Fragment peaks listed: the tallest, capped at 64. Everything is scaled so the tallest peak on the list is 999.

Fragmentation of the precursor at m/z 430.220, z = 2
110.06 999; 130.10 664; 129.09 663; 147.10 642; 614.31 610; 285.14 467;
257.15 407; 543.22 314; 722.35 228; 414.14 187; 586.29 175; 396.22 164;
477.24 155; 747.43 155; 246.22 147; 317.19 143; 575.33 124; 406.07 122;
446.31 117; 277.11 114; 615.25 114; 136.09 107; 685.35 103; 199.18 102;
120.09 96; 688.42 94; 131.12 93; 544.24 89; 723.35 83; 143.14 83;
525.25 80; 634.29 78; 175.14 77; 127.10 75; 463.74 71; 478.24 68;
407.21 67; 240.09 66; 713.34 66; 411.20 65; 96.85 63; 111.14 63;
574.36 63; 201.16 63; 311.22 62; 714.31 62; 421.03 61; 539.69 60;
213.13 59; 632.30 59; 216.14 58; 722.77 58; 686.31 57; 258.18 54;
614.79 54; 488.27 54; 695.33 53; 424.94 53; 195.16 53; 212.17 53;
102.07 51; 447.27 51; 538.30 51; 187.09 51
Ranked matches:
#1 HFEEAVK: 99%
Calculated mass: 858.4236 Da
Intensity explained: 57%
Backbone bonds with an ion: 6 of 6
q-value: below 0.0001
From protein: AAA family ATPase, CDC48 subfamily (Nmar_0101, A9A140)
Protein positions: 696-702
Precursor neutral mass: 858.425 Da
Fragment assignments:
147.10 → y1
246.22 → y2
317.19 → y3
446.31 → y4
575.33 → y5
722.35 → y6
285.14 → b2
414.14 → b3
543.22 → b4
614.31 → b5
713.34 → b6
129.09 → y1-H2O
130.10 → y1-NH3
396.22 → b3-H2O
525.25 → b4-H2O
695.33 → b6-H2O
257.15 → a2
586.29 → a5
685.35 → a6
120.09 → Imm-F
544.24 → b4 M+1

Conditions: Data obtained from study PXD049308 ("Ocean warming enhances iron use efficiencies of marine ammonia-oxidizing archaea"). Source species: Nitrosopumilus maritimus SCM1. The sample: strain: SCM1; material: whole cells; medium: trace metal clean medium with 1 mM ammonia. Digest: trypsin. MS instrument: Orbitrap Fusion. Fragment masses are of low resolution, good to about 0.5 m/z.